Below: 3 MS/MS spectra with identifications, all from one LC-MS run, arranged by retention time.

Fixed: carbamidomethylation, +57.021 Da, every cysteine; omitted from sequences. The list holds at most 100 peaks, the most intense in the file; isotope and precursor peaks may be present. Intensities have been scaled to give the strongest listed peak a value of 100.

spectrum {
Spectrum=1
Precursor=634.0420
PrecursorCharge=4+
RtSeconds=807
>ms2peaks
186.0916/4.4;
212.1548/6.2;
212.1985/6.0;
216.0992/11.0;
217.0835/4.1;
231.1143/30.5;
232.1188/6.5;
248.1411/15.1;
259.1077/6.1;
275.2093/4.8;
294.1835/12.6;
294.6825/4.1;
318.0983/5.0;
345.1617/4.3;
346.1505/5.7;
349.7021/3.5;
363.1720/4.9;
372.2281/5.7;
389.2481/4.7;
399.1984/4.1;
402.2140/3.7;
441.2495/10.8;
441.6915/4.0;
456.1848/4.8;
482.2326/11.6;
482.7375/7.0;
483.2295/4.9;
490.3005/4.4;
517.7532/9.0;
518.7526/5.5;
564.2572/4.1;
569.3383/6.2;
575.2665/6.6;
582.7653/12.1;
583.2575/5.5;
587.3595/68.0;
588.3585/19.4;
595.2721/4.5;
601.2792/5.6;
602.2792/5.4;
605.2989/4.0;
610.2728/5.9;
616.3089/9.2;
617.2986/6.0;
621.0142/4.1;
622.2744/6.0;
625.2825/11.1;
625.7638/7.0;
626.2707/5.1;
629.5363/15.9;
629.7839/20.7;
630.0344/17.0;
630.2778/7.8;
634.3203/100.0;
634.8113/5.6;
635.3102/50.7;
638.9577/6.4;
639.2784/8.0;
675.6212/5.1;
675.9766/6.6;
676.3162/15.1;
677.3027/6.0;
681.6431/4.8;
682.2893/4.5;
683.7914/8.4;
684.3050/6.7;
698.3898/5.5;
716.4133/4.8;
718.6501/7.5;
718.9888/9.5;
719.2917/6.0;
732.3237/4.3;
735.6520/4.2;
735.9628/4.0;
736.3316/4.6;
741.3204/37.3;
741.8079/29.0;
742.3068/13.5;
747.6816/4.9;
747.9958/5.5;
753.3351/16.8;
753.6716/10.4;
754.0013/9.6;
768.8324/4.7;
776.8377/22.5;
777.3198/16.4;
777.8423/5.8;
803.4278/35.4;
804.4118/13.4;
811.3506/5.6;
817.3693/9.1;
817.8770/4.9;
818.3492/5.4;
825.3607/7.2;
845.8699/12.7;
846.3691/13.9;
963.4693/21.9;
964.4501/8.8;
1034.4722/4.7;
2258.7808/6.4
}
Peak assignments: internal SQ (216.10), internal SE (217.08), a2 (248.14), b2-NH3 (259.11), y2 (275.21), y5++ (294.18), y5++ iso1 (294.68), b3-H2O (345.16), y6-H2O++ (349.70), b3 (363.17), y3-NH3 (372.23), y3 (389.25), y7++ (402.21), internal PTNK (441.25), b8-H2O++ (441.69), y8++ (482.23), y8++ iso1 (482.74), y4 (490.30), y9++ (517.75), y16+++ (564.26), y5-H2O (569.34), y10++ (575.27), b11-H2O++ (582.77), b11-NH3++ (583.26), y5 (587.36), y5 iso1 (588.36), b5-H2O (601.28), prec-H2O++++ (629.54), prec-NH3++++ (629.78), prec-NH3++++ iso1 (630.03), y18+++ (638.96), y19+++ (681.64), b13-H2O++ (683.79), y6-H2O (698.39), b14-H2O++ (741.32), b14-NH3++ (741.81), b14-NH3++ iso1 (742.31), y21+++ (753.34), y21+++ iso1 (753.67), y21+++ iso2 (754.00), y14++ (768.83), b15-H2O++ (776.84), b15-NH3++ (777.32), y7 (803.43), y15++ (817.37), y15++ iso1 (817.88), b7-H2O (825.36), y16++ (845.87), y16++ iso1 (846.37), y8 (963.47)
Matches:
#1 QFSQQSHGPGQSDDACSEPTNKK - almost certain, 99%
PTMs: only the fixed ones | Mass error: +17.9 ppm

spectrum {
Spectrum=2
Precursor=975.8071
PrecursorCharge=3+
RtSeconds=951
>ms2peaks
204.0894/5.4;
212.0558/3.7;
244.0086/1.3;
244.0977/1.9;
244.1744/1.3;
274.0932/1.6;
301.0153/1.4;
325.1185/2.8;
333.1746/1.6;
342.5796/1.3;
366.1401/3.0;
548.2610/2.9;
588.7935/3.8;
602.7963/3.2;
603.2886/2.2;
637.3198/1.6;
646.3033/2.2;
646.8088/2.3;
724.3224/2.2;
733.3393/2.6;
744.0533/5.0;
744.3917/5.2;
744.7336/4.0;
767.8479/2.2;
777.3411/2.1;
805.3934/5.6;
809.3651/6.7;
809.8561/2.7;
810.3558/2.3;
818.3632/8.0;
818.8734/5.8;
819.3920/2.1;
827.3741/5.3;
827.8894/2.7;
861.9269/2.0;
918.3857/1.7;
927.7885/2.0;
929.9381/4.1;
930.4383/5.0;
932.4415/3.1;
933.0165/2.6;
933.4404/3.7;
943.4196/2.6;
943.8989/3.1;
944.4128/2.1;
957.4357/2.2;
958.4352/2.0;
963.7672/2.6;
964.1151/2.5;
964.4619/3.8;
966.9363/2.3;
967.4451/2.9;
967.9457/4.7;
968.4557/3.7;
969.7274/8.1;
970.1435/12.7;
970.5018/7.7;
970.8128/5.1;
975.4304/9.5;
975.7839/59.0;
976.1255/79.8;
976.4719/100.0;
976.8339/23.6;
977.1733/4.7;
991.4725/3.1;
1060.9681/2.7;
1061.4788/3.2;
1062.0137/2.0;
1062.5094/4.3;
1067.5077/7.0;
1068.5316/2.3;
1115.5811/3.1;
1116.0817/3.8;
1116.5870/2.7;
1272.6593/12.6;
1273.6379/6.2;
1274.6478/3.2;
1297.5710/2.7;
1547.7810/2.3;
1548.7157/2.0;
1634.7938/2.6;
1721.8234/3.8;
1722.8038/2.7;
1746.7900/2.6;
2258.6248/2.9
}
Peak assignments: y3 (333.17), y5 (548.26), b10++ (646.30), b10++ iso1 (646.81), b12-H2O++ (724.32), b12++ (733.34), b13-H2O++ (767.85), y7 (805.39), b14-H2O++ (818.36), b14++ (827.37), y18++ (929.94), y18++ iso1 (930.44), b16++ (932.44), b17++ (967.95), b17++ iso1 (968.46), y9 (991.47), b19++ (1060.97), b19++ iso1 (1061.48), y10 (1062.51), b8 (1067.51), y12 (1272.66), y15 (1547.78), y16 (1634.79), y17 (1721.82)
Matches:
#1 IREEELCHHSSSSTPLAADKESQGEK - highly likely, 90%
PTMs: only the fixed ones | Mass error: +14.5 ppm | Protein: Nuclear envelope pore membrane protein POM 121C (POM121C, A8CG34)

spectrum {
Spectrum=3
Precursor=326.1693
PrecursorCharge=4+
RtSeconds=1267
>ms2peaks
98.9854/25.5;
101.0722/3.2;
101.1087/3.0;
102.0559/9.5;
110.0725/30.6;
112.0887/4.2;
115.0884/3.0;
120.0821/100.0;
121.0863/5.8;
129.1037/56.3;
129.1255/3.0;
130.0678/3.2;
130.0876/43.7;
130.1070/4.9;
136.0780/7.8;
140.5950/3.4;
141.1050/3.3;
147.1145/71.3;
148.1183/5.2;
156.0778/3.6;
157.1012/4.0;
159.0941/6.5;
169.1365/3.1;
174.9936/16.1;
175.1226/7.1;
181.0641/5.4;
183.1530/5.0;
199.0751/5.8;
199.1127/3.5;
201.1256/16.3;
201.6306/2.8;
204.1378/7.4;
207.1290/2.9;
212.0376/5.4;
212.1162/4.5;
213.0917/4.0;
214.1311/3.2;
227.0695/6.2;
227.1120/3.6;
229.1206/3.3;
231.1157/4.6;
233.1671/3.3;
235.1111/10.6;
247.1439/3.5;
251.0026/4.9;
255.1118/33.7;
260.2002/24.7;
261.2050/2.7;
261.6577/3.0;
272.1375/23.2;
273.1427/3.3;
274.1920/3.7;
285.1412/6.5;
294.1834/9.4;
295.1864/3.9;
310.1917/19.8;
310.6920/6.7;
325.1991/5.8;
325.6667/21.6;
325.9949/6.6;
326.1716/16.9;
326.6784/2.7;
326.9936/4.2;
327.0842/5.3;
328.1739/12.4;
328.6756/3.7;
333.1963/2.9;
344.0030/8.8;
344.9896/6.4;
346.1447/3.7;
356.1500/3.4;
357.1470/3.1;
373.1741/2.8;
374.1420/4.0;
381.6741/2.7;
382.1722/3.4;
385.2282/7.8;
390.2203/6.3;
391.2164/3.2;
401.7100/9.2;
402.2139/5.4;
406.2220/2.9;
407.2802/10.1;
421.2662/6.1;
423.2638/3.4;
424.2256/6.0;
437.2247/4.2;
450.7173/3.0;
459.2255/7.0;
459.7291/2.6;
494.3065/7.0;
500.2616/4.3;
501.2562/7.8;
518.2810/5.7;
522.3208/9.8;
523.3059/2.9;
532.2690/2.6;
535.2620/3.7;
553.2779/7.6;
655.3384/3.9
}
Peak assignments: imm Q (101.07), imm K (101.11), imm H (110.07), imm R-NH3 (112.09), imm F (120.08), imm F iso1 (121.09), y1-H2O (129.10), y1-NH3 (130.09), y1 (147.11), y1 iso1 (148.12), imm W (159.09), internal LD-CO (201.13), internal LD (229.12), b2-NH3 (255.11), b2 (272.14), b2 iso1 (273.14), prec++++ (326.17), y5++ (328.17), y5++ iso1 (328.68), y2 (333.20), b3 (385.23), y3 (390.22), y6++ (401.71), y6++ iso1 (402.21), y7-NH3++ (450.72), y7++ (459.23), y7++ iso1 (459.73), b4 (500.26), y4-NH3 (501.26), y4 (518.28), y5 (655.34)
Matches:
#1 DRLDFHQGWK - almost certain, 99%
PTMs: none | Mass error: +12.9 ppm | Protein: Sentrin-specific protease 3 (SENP3, Q9H4L4)

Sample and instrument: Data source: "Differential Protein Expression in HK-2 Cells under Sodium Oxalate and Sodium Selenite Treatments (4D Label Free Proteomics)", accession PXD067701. The biological material was derived from Homo sapiens. Conditions of this sample: strain: HK-2; material: cells. Proteolytic enzyme: trypsin. Mass spectrometer: Q Exactive. Fragmentation method: HCD.